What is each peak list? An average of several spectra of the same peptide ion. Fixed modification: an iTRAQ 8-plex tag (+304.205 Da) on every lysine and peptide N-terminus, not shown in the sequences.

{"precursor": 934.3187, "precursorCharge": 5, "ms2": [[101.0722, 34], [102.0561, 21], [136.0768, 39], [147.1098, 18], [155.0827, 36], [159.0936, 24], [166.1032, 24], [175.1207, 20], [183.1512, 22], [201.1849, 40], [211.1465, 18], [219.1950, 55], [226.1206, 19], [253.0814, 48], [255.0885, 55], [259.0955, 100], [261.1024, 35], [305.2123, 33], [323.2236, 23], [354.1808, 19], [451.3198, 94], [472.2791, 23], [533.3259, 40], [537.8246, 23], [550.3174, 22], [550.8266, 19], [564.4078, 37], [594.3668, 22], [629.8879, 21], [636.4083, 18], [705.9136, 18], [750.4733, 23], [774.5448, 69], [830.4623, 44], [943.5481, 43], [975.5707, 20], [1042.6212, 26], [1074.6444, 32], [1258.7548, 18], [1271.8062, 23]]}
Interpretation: EVPEAIVGAGTVLN[Deamidated]PQQLAEVTEAGAQFAISPGLTEPLLK
P(correct): 0.60
Competing matches: another sequence or form - 0.40
Assigned peaks:
ion	m/z
y1	451.3198
y4	774.5448
b5	830.4623
b6	943.5481
b2	533.3259
y2	564.4078
Q immonium	101.0722
intact tag	305.2123
b7	1042.6212
y9	1271.8062
E immonium	102.0561
internal PQQ	354.1808
y9^2+	636.4083

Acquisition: The sample was taken from Escherichia coli. Which fragmentation method? HCD.